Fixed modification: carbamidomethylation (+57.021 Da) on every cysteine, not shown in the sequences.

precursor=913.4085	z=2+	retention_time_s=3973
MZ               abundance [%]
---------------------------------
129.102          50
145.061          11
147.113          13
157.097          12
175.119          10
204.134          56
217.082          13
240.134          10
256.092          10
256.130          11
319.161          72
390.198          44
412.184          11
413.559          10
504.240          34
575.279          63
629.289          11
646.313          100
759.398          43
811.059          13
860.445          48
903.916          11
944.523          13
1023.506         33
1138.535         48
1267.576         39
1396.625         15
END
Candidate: no confident match

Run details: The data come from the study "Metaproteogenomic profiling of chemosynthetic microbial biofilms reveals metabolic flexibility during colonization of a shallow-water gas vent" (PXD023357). Conditions of this sample: organism: microbial mat metagenome (Epsilon- and Gammaproteobacteria); material: filamentous microbial biofilm; setting: shallow-water marine gas vent, about 3 m depth; extract: total protein, Laemmli buffer and urea, in-gel trypsin digest; method: label-free nanoLC-MS/MS, C18, Q Exactive HF, data-dependent acquisition. Digestion protease: trypsin.